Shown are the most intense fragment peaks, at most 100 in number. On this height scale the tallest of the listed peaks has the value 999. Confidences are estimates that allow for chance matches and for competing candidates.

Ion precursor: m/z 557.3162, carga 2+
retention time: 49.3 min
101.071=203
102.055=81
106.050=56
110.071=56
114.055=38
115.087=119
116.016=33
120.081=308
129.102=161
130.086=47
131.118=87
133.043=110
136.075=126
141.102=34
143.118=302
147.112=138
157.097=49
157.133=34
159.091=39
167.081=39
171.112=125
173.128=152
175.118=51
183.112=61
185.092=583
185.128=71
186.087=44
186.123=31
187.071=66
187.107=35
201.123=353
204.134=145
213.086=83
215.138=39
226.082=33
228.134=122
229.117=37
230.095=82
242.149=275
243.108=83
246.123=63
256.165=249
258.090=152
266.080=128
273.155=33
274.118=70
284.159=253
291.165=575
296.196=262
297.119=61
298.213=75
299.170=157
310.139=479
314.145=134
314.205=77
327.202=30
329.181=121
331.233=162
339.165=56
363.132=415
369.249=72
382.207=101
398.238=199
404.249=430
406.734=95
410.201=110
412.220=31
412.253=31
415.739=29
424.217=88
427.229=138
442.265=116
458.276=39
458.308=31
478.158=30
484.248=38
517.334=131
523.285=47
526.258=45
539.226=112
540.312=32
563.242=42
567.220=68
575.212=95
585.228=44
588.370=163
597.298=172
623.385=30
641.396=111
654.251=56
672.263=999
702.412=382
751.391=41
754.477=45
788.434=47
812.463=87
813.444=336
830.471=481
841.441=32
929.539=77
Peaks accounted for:
101.07: immonium Q
114.06: b1+
129.10: y1-H2O+
130.09: y1-NH3+
147.11: y1+
157.10: a2+
167.08: b2-H2O+
185.09: b2+
186.12: y2-H2O+
187.11: y2-NH3+
204.13: y2+
256.17: a3+
273.16: y3-H2O+
284.16: b3+
291.17: y3+
296.20: int IIS-H2O
298.21: int AII
299.17: int AVQ
314.15: int QNA
314.21: int IIS
404.25: y4+
406.73: y8-H2O++
412.22: b4+
412.25: int NAII
415.74: y8++
427.23: int QNAI
517.33: y5+
526.26: b5+
588.37: y6+
597.30: b6+
702.41: y7+
812.46: y8-H2O+
813.44: y8-NH3+
830.47: y8+
929.54: y9+
Best match: [Acetyl]-AAVQNAIISGK
Estimated confidence: secure, 99%
Modifications: acetylation on the N-terminus | Calculated mass: 1112.6190 Da | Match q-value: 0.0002 | From protein: Receptor expression-enhancing protein (LOC116307496, A0A6P8J6W4) | Precursor neutral mass: 1112.618 Da | Residues the ladder does not order: none

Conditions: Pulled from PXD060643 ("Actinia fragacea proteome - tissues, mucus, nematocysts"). The analysed material came from Actinia fragacea. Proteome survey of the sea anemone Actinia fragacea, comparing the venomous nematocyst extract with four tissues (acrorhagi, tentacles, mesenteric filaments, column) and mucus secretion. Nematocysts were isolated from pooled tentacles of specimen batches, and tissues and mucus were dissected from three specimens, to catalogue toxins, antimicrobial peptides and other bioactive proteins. Sample conditions: extract: SDT buffer protein extract, trypsin digest. Enzyme: trypsin. Instrument used: Q Exactive HF.